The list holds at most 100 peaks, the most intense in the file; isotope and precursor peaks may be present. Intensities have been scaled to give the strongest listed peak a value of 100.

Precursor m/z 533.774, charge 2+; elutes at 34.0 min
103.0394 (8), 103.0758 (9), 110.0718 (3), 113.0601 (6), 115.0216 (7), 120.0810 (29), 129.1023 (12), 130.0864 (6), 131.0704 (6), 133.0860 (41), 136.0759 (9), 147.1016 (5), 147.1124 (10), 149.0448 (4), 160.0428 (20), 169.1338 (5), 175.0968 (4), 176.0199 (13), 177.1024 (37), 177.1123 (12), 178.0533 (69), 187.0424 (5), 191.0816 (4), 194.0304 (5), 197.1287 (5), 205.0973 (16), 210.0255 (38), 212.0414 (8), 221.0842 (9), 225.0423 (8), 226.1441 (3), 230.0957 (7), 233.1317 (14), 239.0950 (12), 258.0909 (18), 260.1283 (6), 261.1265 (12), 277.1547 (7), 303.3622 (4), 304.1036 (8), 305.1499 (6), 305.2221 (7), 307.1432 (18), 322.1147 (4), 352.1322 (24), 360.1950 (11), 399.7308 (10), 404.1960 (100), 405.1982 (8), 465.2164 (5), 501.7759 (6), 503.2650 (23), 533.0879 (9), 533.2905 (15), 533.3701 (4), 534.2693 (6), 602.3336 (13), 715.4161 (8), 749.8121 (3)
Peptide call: GFM[Oxidation]LVVPC[Carbamidomethyl]K (prob. 0.99)
Monoisotopic mass: 1065.5351 Da
Cleavages seen: 7 of 8
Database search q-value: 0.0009
Neutral mass: 1065.533 Da
Labelled peaks:
| m/z | ion |
|---|---|
| 147.1124 | y1 |
| 307.1432 | y2 |
| 404.1960 | y3 |
| 503.2650 | y4 |
| 602.3336 | y5 |
| 715.4161 | y6 |
| 205.0973 | b2 |
| 352.1322 | b3 |
| 465.2164 | b4 |
| 129.1023 | y1-H2O |
| 130.0864 | y1-NH3 |
| 177.1024 | a2 |
| 501.7759 | parent-CH4SO^2+ |
| 360.1950 | internal M[Oxidation]LV |
| 120.0810 | imm(F) |
| 405.1982 | y3 M+1 |

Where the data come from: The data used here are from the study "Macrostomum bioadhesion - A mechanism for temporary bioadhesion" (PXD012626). Sample source (organism): Macrostomum lignano. Digestion enzyme: trypsin. Acquisition: HCD on Q Exactive.